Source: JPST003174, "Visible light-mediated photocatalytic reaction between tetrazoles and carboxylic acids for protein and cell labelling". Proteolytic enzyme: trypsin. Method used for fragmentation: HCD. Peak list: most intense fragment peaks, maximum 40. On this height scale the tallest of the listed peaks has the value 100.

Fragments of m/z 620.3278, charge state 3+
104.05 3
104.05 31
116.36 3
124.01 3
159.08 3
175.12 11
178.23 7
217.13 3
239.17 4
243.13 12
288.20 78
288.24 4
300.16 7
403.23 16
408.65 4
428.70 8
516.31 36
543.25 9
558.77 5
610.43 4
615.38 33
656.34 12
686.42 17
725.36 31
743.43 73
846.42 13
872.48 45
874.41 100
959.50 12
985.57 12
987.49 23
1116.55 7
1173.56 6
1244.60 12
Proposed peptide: ERAE(cam)ISMLEGAVLDIR (very weak, 30%); else E(cam)RAEISMLEGAVLDIR (very weak, 30%); else (cam)-ERAEISMLEGAVLDIR (very weak, 10%)
The fragments leave the site open.
Marked peaks, taking the likeliest candidate: 874.41: b7, 288.20: y2, 743.43: y7, 872.48: y8, 516.31: y4, 615.38: y5, 104.05: M immonium, 725.36: b6-H2O, 987.49: b8, 686.42: y6, 403.23: y3, 846.42: a7, 243.13: int. LE, 656.34: b5, 985.57: y9, 1244.60: b11, 959.50: a8, 175.12: y1, 543.25: b4, 428.70: b7-H2O 2+, 300.16: int. E(cam)I, 1173.56: b10, 558.77: b9 2+